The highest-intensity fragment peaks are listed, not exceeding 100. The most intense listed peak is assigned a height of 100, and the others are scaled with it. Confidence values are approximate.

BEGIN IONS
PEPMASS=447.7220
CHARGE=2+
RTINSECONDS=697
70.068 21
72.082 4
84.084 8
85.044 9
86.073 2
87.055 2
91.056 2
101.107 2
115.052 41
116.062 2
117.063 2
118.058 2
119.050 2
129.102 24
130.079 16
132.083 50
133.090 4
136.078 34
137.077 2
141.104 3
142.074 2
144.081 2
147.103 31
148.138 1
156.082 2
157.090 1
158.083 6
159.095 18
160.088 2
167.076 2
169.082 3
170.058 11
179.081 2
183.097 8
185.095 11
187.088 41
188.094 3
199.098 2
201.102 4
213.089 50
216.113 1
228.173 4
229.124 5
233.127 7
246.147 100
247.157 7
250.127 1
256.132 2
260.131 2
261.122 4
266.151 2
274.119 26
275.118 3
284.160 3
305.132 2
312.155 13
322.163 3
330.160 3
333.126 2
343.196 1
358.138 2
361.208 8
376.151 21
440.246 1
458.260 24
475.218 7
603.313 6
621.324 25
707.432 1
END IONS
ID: SWYPDVK [near certain]
Calculated mass: 893.4283 Da | Precursor error: +1.3 ppm | Intensity explained: 34% | Bond coverage: 3 of 6 | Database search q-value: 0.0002 | Protein: Multiple inositol polyphosphate phosphatase 1 (100578307, A0A7M7G9X0) | Location: 270-276 | Organism: Apis mellifera | Termini: one end was not made by the enzyme | Residues whose order the peaks leave open: S1-W2, D5-K7
Identified fragments:
361.208 y3
458.260 y4
621.324 y5
274.119 b2
129.102 y1-H2O
228.173 y2-H2O
343.196 y3-H2O
440.246 y4-H2O
603.313 y5-H2O
312.155 int PDV
376.151 int YPD
475.218 int YPDV
70.068 immonium P
72.082 immonium V
101.107 immonium K
136.078 immonium Y
159.095 immonium W
275.118 b2 iso1

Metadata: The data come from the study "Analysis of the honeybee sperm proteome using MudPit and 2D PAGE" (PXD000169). In terms of species, the sample is from Apis mellifera. The study catalogues the proteins of honeybee sperm. Sperm was separated from seminal fluid of pooled ejaculates from sexually mature males and analysed by 2D PAGE with LC-MS of spots and by gel-free MudPIT. Experimental condition: material: sperm; time: adult male, 2-3 weeks after emergence; method: MudPIT, strong cation exchange then C18, Agilent QTOF. Proteins were digested with trypsin.